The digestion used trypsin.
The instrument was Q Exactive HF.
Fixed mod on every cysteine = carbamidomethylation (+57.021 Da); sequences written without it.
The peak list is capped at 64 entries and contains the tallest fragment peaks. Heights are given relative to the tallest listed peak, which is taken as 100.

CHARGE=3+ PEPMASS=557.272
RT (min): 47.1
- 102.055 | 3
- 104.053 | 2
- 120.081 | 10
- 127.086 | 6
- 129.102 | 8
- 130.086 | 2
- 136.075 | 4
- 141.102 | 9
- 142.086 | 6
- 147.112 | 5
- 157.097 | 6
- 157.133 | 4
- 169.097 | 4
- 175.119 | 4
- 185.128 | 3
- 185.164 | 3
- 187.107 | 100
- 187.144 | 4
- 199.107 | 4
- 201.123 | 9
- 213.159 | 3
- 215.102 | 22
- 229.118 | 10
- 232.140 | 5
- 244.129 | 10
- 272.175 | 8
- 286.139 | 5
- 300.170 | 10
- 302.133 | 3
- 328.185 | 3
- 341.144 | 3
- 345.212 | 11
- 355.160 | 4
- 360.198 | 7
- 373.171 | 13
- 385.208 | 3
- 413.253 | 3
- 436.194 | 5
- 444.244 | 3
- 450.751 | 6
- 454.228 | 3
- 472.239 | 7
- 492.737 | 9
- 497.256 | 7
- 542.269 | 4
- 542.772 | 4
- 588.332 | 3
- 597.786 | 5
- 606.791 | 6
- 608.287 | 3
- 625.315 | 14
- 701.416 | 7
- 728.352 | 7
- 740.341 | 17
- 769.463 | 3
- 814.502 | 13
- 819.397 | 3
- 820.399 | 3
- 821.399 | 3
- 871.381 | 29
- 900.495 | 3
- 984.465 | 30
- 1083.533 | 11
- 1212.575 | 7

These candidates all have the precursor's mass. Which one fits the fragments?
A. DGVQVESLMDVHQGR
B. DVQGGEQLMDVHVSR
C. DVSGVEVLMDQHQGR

C; DVSGVEVLMDQHQGR.

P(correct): 0.99
Assignments:
102.06: imm E
104.05: imm M
129.10: int(GV-CO)
157.10: int(GV)
175.12: y1
185.16: int(VL-CO)
187.11: a2
201.12: int(VE-CO)
213.16: int(VL)
215.10: b2
229.12: int(VE)
232.14: y2
244.13: int(VSG)
286.14: int(GVE)
302.13: b3
328.19: int(VEV)
341.14: b4-H2O
360.20: y3
373.17: int(SGVE)
385.21: int(GVEV)
436.19: y7 2+
492.74: y8 2+
497.26: y4
542.27: y9 2+
542.77: y9 2+ isotope
597.79: y10-H2O 2+
606.79: y10 2+
608.29: y5-NH3
625.32: y5
728.35: y13 2+
740.34: y6
871.38: y7
984.47: y8
1083.53: y9
1212.58: y10